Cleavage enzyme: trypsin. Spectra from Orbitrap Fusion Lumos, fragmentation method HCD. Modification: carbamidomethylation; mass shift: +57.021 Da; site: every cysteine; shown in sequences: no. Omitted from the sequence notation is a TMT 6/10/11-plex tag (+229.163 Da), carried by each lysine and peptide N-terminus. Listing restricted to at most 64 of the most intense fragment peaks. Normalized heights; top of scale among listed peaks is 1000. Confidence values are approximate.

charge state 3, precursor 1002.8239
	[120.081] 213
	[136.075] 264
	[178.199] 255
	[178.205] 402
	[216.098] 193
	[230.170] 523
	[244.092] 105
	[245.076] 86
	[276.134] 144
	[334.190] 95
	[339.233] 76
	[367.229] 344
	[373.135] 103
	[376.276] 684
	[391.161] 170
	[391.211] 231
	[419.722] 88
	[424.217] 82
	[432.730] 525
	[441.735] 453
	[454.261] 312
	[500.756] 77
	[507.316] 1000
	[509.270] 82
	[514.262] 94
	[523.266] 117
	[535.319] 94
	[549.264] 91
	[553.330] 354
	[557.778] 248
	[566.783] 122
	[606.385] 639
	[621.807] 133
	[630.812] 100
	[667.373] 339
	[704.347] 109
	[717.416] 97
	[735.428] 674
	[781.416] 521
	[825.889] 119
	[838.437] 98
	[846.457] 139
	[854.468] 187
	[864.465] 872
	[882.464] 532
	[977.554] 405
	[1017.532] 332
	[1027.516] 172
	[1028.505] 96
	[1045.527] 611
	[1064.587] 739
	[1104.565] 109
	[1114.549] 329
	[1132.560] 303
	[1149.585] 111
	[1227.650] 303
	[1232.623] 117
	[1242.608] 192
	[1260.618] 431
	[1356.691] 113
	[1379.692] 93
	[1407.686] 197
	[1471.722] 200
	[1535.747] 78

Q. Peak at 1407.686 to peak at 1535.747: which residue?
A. The peaks are 128.061 apart, matching glutamine (Q) with residue mass 128.059.

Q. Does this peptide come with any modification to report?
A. No, none to report.

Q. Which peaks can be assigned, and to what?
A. y1 +K at 376.276 | y2 +M at 507.316 | y3 +V at 606.385 | y4 +E at 735.428 | y5 +E at 864.465 | y6 +L at 977.554 | y7 +S at 1064.587 | y8 +Y at 1227.650 | y9 +E at 1356.691 | y10 +D at 1471.722 | b1 +H at 367.229 | b2 +S at 454.261 | b3 +V at 553.330 | b4 +N at 667.373 | b4^2 at 334.190 | b5 +N at 781.416 | b5^2 at 391.211 | b6 +T at 882.464 | b6^2 at 441.735 | b7 +Y at 1045.527 | b7^2 at 523.266 | b8 +S at 1132.560 | b8^2 at 566.783 | b9 +Q at 1260.618 | b9^2 at 630.812 | b10 +F at 1407.686 | b10^2 at 704.347 | b11 +Q at 1535.747 | b12^2 +D at 825.889 | y4-18 at 717.416 | y5-18 at 846.457 | b3-18 at 535.319 | b6-18^2 at 432.730 | b7-18 at 1027.516 | b7-17 at 1028.505 | b7-18^2 at 514.262 | b8-18 at 1114.549 | b8-18^2 at 557.778 | b9-18 at 1242.608 | b9-18^2 at 621.807 | a1 at 339.233 | a6 at 854.468 | a7 at 1017.532 | a8 at 1104.565 | a9 at 1232.623 | a10 at 1379.692 | int(NT) at 216.098 | int(QD) at 244.092 | int(DE) at 245.076 | int(QF) at 276.134 | int(QDE) at 373.135 | int(FQD) at 391.161 | imm(F) at 120.081 | imm(Y) at 136.075 | intact tag at 230.170

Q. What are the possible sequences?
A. HSVNNTYSQFQDEYSLEEVMK
Reliability: near certain
Runners-up: nothing close

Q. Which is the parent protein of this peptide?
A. Sterol carrier protein 2 (Scp2, P32020), residues 191 to 211.

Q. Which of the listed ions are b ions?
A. b1, b2, b3, b4, b5, b6, b7, b8, b9, b10, b11 and b12.